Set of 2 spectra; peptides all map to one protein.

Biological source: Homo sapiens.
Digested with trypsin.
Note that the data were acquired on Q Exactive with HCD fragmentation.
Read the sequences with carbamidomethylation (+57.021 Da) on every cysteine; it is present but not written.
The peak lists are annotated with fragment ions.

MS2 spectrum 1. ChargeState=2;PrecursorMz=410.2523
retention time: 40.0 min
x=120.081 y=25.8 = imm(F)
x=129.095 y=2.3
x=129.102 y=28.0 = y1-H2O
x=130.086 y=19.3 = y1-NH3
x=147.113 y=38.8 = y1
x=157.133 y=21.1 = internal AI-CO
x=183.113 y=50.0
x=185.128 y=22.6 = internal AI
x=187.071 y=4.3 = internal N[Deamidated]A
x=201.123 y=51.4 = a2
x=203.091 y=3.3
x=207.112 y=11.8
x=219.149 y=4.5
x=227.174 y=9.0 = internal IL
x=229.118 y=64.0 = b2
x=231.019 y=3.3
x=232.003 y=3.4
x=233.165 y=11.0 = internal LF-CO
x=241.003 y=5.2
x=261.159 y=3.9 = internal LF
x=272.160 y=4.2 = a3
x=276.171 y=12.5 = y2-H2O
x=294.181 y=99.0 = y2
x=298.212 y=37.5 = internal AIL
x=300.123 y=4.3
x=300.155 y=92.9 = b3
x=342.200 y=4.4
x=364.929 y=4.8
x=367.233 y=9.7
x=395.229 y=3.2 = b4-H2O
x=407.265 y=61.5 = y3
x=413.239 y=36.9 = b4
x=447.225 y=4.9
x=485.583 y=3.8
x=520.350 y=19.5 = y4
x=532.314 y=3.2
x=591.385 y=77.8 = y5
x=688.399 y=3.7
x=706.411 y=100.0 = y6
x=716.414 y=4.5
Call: LN[Deamidated]AILFK
Assignment confidence: high

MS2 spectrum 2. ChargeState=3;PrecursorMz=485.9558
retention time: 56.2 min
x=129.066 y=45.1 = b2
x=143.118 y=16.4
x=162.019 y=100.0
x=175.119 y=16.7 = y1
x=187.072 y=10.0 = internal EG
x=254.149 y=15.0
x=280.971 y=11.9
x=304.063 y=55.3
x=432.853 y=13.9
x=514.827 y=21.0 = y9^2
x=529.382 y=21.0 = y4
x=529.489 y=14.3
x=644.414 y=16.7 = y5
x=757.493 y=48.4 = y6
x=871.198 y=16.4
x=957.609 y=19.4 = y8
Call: GAEGLASLLDILKR
Assignment confidence: high

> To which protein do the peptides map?
Protein diaphanous homolog 1 (DIAPH1, O60610).

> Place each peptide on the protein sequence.
GAEGLASLLDILKR (184-197), LNAILFK (937-943).

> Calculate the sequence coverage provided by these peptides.
A total of 21 of 1272 residues (2%).